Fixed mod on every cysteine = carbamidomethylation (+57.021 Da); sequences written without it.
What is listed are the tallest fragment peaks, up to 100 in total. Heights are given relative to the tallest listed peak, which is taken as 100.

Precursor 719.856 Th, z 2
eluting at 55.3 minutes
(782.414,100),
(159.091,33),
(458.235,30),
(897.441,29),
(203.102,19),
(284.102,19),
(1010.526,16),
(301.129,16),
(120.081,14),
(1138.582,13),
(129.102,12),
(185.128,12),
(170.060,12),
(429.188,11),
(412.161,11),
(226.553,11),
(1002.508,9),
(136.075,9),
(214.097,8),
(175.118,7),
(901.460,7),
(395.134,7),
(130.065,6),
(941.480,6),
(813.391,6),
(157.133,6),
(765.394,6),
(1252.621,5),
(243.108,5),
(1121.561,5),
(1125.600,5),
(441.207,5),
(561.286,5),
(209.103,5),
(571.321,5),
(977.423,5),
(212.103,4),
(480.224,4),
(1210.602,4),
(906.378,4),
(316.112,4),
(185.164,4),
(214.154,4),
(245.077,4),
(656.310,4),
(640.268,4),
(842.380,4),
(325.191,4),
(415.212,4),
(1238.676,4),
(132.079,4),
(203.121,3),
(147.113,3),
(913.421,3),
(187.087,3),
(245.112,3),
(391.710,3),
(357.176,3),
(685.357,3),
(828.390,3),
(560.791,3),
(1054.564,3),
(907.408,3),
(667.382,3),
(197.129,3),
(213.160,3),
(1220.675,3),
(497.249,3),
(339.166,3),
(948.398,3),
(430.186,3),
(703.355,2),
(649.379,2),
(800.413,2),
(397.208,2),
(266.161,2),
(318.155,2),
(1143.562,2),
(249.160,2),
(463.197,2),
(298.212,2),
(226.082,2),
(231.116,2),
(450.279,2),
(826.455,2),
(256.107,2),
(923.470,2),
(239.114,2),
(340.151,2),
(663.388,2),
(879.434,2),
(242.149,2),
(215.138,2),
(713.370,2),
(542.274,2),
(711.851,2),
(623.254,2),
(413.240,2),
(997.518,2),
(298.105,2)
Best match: WNQIDPNLPARD
Confidence: very strong, 99%
PTMs: none
Chemical formula: C63H95N19O20
Calculated mass: 1437.7001 Da
Explained intensity: 53%
Bonds covered: 8 of 11
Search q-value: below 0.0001
Protein match: Phosphate-binding protein (Ferpe_1794, H9UEA4)
Location: 133-144
Protein's organism: Fervidobacterium pennivorans
Precursor neutral mass: 1437.697 Da
Cleavage: one end was not made by the enzyme
Order taken from the database: P9-D12
Explained peaks: {"y4": 458.235, "y5": 571.321, "y6": 685.357, "y7": 782.414, "y7++": 391.710, "y8": 897.441, "y9": 1010.526, "y10": 1138.582, "y11": 1252.621, "b2": 301.129, "b3": 429.188, "b4": 542.274, "y4-NH3": 441.207, "y7-NH3": 765.394, "y8-H2O": 879.434, "y9-NH3++": 497.249, "y10-NH3": 1121.561, "y10-H2O++": 560.791, "y10-NH3++": 561.286, "b2-NH3": 284.102, "b3-NH3": 412.161, "b5-NH3": 640.268, "internal-PN": 212.103, "internal-QI-CO": 214.154, "internal-QI": 242.149, "internal-NQ": 243.108, "internal-QID": 357.176, "internal-PNLPAR": 649.379, "W immonium": 159.091}

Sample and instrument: The sample comes from Fervidobacterium pennivorans DSM 9078. Conditions of this sample: strain: DSM 9078; genome: CP003260. Protein cleavage by trypsin. Mass spectrometer used: Orbitrap Exploris 480.